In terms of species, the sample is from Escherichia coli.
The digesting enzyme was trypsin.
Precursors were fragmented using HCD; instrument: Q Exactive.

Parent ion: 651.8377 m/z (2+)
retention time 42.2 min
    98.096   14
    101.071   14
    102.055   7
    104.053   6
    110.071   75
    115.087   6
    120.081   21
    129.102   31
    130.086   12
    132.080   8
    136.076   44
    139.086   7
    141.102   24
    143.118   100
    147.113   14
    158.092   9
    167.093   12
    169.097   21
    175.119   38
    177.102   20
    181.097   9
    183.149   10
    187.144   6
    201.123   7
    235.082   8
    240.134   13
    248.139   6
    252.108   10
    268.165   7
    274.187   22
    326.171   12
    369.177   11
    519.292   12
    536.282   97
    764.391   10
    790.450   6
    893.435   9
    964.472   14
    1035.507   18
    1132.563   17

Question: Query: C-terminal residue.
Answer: R (arginine).

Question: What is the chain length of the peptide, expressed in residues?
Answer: Length: 11 residues.

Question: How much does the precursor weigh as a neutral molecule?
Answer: Computed: 1301.661 Da. Method: (m/z − 1.00728) × 2.

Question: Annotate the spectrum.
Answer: [(175.119, "y1 +R"), (536.282, "y4 +PTY"), (764.391, "y6 +ID"), (893.435, "y7 +E"), (964.472, "y8 +A"), (1035.507, "y9 +A"), (1132.563, "y10 +P"), (268.165, "b2 +(+57.02)-LP"), (158.092, "y1-NH3"), (143.118, "a1"), (141.102, "int. PA-CO"), (169.097, "int. PA"), (240.134, "int. PAA"), (326.171, "int. IDP"), (369.177, "int. PAAE"), (102.055, "imm(E)"), (136.076, "imm(Y)")]

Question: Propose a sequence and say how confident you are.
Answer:
1. (+57.02)-LPAAEIDPTYR	probable, 85%